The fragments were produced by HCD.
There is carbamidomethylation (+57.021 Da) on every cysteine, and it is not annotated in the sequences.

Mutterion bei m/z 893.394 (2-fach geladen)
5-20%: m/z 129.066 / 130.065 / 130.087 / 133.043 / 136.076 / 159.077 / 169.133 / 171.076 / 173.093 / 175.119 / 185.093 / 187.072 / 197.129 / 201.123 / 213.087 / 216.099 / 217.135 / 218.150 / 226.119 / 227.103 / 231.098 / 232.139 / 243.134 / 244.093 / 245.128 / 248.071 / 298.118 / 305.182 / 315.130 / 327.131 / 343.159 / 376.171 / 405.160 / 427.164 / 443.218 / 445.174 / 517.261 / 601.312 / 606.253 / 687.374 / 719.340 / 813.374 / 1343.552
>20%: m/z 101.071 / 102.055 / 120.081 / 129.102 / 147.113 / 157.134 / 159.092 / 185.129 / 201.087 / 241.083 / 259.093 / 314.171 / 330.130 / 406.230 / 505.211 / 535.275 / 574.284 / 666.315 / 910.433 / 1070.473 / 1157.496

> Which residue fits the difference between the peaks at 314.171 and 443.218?
They sit 129.047 apart, and that matches glutamate (E) (residue mass 129.043).

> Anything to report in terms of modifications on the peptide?
No, none.

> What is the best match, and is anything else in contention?
#1 LAEEWSCPFMETSAK (prob. 99%)

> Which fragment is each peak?
- imm. E, 102.055
- imm. F, 120.081
- y1-H2O, 129.102
- y1-NH3, 130.087
- imm. C(cam), 133.043
- y1, 147.113
- a2, 157.134
- internal SA, 159.077
- imm. W, 159.092
- internal AE-CO, 173.093
- b2, 185.129
- internal AE, 201.087
- y2-NH3, 201.123
- internal ET-H2O, 213.087
- internal PF-CO, 217.135
- y2, 218.150
- internal ET, 231.098
- internal EE-H2O, 241.083
- internal PF, 245.128
- internal SC, 248.071
- internal EE, 259.093
- y3, 305.182
- b3, 314.171
- internal AEE, 330.130
- internal PFM, 376.171
- internal CPF, 405.160
- y4, 406.230
- internal EEW-H2O, 427.164
- b4, 443.218
- internal EEW, 445.174
- internal PFME, 505.211
- y5-H2O, 517.261
- y5, 535.275
- y6, 666.315
- y7, 813.374
- y8, 910.433
- y9, 1070.473
- y10, 1157.496

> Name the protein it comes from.
Ras-related protein Rap-2b (RAP2B, P61225), residues 134 to 148.